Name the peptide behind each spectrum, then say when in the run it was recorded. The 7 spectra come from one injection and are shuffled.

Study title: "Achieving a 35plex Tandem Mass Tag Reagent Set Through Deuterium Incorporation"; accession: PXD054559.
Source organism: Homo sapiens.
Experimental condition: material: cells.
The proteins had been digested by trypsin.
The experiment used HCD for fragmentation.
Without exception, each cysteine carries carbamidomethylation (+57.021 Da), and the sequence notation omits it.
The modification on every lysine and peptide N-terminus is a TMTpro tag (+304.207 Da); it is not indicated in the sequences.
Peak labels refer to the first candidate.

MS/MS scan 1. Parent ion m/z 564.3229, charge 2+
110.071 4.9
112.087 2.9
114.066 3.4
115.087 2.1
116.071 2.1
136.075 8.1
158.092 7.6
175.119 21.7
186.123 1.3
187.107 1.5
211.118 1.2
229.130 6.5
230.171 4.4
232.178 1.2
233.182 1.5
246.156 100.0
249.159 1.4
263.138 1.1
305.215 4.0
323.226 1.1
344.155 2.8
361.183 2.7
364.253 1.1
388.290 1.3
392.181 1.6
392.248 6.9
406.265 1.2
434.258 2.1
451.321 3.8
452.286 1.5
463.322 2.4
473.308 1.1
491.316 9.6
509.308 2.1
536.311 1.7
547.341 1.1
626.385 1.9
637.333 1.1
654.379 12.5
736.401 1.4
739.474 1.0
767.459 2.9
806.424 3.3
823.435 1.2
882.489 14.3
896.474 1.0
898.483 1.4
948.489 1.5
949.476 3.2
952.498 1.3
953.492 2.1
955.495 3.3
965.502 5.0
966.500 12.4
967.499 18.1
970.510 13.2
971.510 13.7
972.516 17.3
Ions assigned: 175.12 y1, 246.16 y2, 361.18 y3, 637.33 y5, 736.40 y6, 392.25 b1, 491.32 b2, 654.38 b3, 767.46 b4, 882.49 b5, 158.09 y1-NH3, 229.13 y2-NH3, 344.16 y3-NH3, 473.31 b2-H2O, 364.25 a1, 463.32 a2, 626.39 a3, 263.14 int(VY), 392.18 int(YID), 112.09 imm R-NH3, 136.08 imm Y, 305.22 tag ion
Hits:
#1 SVYIDAR (confidence 99%)
Retention time: 22.4 min

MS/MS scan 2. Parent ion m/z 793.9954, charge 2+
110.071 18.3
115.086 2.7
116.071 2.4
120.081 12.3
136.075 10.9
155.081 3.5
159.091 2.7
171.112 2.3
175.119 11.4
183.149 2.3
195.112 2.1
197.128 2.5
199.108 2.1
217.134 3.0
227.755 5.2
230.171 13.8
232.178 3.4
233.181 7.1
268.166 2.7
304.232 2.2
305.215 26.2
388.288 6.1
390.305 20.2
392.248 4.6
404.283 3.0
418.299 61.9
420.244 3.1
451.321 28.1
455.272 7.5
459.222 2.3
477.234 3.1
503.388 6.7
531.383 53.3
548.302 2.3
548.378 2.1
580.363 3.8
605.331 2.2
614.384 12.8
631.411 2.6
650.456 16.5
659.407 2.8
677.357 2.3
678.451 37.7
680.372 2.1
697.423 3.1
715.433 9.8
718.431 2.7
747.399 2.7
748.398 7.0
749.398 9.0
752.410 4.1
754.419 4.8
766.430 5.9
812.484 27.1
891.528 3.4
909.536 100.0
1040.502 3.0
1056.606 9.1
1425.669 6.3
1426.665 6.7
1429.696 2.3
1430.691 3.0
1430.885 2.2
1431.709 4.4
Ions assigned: 451.32 y1, 614.38 y2, 715.43 y3, 812.48 y4, 909.54 y5, 455.27 y5^2, 1056.61 y6, 418.30 b1, 531.38 b2, 678.45 b3, 697.42 y3-H2O, 891.53 y5-H2O, 390.31 a1, 503.39 a2, 650.46 a3, 171.11 int(PT-CO), 195.11 int(PP), 199.11 int(PT), 459.22 int(PPTY), 120.08 imm F, 136.08 imm Y, 305.22 tag ion
Hits:
#1 LLFPPTYK (confidence 99%)
Retention time: 78.8 min

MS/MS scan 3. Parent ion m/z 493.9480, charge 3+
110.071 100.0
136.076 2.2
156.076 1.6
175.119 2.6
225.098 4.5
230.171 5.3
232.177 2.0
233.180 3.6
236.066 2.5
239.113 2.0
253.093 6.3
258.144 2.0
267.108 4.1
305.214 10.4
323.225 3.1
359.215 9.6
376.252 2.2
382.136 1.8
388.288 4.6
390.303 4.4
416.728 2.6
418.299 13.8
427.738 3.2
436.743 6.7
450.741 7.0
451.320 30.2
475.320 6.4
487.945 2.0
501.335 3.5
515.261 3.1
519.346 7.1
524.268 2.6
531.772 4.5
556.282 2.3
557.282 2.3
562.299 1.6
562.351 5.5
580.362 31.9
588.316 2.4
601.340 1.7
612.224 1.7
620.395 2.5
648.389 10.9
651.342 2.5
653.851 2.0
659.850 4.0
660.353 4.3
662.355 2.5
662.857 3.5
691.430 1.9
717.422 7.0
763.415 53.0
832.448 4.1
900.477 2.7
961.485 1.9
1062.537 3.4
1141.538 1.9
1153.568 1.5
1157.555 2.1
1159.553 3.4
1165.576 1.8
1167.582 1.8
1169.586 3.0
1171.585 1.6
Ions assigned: 451.32 y1, 580.36 y2, 717.42 y3, 359.22 y3^2, 832.45 y4, 416.73 y4^2, 961.49 y5, 1062.54 y6, 531.77 y6^2, 418.30 b1, 519.35 b2, 648.39 b3, 763.42 b4, 900.48 b5, 450.74 b5^2, 515.26 b6^2, 562.35 y2-H2O, 501.34 b2-H2O, 390.30 a1, 620.40 a3, 487.95 prec-H2O^3, 225.10 int(DH-CO), 239.11 int(HE-CO), 253.09 int(DH), 267.11 int(HE), 382.14 int(EDH), 110.07 imm H, 305.21 tag ion
Hits:
#1 ITEDHEK (confidence 99%)
Retention time: 15.7 min

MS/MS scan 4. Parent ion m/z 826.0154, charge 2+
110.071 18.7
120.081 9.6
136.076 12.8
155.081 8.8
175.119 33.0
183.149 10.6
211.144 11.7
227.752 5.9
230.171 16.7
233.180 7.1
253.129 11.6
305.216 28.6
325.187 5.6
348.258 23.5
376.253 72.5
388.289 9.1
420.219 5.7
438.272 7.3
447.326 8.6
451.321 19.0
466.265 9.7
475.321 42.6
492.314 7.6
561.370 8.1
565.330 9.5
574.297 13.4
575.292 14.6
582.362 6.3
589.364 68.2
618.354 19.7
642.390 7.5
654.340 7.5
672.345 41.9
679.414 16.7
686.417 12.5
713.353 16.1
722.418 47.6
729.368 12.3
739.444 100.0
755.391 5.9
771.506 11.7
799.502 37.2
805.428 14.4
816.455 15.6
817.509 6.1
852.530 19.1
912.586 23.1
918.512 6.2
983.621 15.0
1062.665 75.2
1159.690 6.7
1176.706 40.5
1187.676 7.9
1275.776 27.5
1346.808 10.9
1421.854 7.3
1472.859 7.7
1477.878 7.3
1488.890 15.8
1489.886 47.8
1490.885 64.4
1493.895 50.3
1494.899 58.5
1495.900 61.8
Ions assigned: 175.12 y1, 642.39 y6, 739.44 y7, 852.53 y8, 1062.67 y10, 1176.71 y11, 1275.78 y12, 376.25 b1, 475.32 b2, 589.36 b3, 686.42 b4, 799.50 b5, 912.59 b6, 722.42 y7-NH3, 1159.69 y11-NH3, 348.26 a1, 447.33 a2, 561.37 a3, 771.51 a5, 817.51 prec-NH3^2, 183.15 int(PI-CO), 211.14 int(PI), 325.19 int(NPI), 438.27 int(NPII), 466.27 int(PPTGL), 565.33 int(PPTGLV), 305.22 tag ion
Hits:
#1 AVNPIIPPTGLVR (confidence 99%)
Retention time: 70.0 min

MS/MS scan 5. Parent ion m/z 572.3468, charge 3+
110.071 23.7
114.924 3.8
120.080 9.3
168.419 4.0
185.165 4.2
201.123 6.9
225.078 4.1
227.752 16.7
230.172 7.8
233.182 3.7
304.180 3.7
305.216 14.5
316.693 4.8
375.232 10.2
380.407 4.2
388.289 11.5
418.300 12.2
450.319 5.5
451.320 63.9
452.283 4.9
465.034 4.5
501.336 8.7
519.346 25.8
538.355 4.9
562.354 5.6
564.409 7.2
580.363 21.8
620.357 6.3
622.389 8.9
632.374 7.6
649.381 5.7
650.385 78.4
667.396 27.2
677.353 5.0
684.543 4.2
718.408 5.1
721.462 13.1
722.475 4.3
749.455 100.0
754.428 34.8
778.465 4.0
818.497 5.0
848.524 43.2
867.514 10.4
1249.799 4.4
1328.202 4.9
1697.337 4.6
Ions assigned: 451.32 y1, 580.36 y2, 667.40 y3, 754.43 y4, 867.51 y5, 418.30 b1, 519.35 b2, 650.39 b3, 749.46 b4, 848.52 b5, 562.35 y2-H2O, 649.38 y3-H2O, 501.34 b2-H2O, 632.37 b3-H2O, 622.39 a3, 721.46 a4, 201.12 int(LS), 305.22 tag ion
Hits:
#1 LTMVVLSSEK (confidence 99%)
Retention time: 73.7 min

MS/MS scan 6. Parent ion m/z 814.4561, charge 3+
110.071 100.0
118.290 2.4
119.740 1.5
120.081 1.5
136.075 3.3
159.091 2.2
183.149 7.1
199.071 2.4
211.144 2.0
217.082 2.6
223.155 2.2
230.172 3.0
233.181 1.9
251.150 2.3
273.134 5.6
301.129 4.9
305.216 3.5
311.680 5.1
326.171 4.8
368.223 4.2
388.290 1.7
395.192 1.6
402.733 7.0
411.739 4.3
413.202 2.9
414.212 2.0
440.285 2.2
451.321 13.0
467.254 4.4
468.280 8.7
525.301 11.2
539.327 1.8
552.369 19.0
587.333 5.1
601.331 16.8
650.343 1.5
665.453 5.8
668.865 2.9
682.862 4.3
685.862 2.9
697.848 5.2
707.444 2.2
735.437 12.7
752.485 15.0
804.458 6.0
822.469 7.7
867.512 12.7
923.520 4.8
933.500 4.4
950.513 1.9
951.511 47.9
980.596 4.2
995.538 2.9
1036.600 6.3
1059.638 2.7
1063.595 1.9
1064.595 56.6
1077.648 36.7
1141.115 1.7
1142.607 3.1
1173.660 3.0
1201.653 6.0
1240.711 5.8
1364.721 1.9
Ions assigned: 451.32 y1, 552.37 y2, 665.45 y3, 752.49 y4, 867.51 y5, 980.60 y6, 1077.65 y7, 539.33 y7^2, 1240.71 y8, 468.28 b1, 525.30 b2, 735.44 b4, 822.47 b5, 951.51 b6, 1064.60 b7, 1201.65 b8, 601.33 b8^2, 1364.72 b9, 682.86 b9^2, 1059.64 y7-H2O, 804.46 b5-H2O, 933.50 b6-H2O, 440.29 a1, 707.44 a4, 923.52 a6, 1036.60 a7, 1173.66 a8, 183.15 int(PL-CO), 199.07 int(SE-H2O), 211.14 int(PL), 217.08 int(SE), 223.16 int(LH-CO), 251.15 int(LH), 273.13 int(HY-CO), 301.13 int(HY), 326.17 int(PID), 413.20 int(PIDS), 414.21 int(LHY), 110.07 imm H, 136.08 imm Y, 305.22 tag ion
Hits:
#1 YGPLSELHYPIDSLTK (confidence 99%)
Retention time: 85.0 min

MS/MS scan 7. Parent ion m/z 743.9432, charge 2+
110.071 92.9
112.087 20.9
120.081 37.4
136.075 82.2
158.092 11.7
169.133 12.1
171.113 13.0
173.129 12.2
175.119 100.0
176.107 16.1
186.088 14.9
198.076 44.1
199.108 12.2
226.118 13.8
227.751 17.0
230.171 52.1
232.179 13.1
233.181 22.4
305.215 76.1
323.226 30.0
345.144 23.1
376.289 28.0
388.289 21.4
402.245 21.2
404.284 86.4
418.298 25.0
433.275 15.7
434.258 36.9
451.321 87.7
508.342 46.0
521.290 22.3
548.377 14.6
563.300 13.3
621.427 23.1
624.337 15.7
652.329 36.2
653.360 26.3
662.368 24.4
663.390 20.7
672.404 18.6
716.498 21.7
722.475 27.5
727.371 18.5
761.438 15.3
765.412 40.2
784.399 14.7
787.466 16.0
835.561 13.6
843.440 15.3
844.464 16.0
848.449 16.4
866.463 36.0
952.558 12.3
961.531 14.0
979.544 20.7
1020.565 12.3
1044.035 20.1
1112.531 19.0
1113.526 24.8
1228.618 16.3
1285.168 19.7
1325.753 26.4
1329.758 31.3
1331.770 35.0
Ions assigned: 451.32 y1, 508.34 y2, 621.43 y3, 722.48 y4, 835.56 y5, 434.26 b1, 521.29 b2, 652.33 b3, 765.41 b4, 866.46 b5, 979.54 b6, 848.45 b5-H2O, 961.53 b6-H2O, 624.34 a3, 305.22 tag ion
Hits:
#1 ESMLTLGK (confidence 99%)
Retention time: 54.1 min